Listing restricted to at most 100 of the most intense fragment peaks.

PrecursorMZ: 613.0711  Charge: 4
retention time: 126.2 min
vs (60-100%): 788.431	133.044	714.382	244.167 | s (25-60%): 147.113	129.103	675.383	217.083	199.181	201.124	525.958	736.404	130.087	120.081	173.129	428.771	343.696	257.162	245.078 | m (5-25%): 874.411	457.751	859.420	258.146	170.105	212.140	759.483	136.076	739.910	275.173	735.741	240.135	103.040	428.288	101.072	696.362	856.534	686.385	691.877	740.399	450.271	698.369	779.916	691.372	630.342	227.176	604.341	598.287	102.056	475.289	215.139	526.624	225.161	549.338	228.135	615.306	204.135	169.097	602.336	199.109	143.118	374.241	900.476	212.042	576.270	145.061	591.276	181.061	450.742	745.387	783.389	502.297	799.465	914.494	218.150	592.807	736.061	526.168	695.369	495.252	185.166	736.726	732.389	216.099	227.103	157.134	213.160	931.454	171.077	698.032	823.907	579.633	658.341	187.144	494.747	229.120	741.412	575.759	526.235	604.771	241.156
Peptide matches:
#1 DELRTVC[+57.0215]PEGARVYSQITVQK - 0.99
Chemical formula: C104H173N31O35S
Monoisotopic mass: 2448.2431 Da
Precursor mass error: +5.0 ppm
Matched intensity: 45%
Source protein: Epidermal growth factor receptor kinase substrate 8 (EPS8, Q12929)
Protein's organism: Homo sapiens
Order taken from the database: D1-E2, R4-T5, G10-V13, S15-Q16
Annotated peaks: {"101.072": "Imm-Q", "102.056": "Imm-E", "129.103": "y(1)-H2O", "130.087": "y(1)-NH3", "133.044": "Imm-C(cam)", "136.076": "Imm-Y", "147.113": "y(1)", "217.083": "a(2)", "245.078": "b(2)", "257.162": "y(2)-H2O", "258.146": "y(2)-NH3", "275.173": "y(2)", "374.241": "y(3)", "475.289": "y(4)", "495.252": "b(13)+++", "525.958": "y(14)+++", "598.287": "b(5)-NH3", "615.306": "b(5)", "675.383": "y(12)++", "686.385": "a(6)", "696.362": "b(6)-H2O", "698.032": "y(18)+++", "698.369": "y(18)+++ iso1", "714.382": "b(6)", "735.741": "y(19)+++", "739.910": "y(13)++", "779.916": "y(14)-NH3++", "788.431": "y(14)++", "823.907": "b(14)++", "874.411": "b(7)", "931.454": "b(16)++"}

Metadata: The sample comes from Homo sapiens. Experimental condition: material: colorectal tissue, microdissected cells (FFPE); clinical group: cancer. Digest: trypsin. Which fragmentation method? HCD.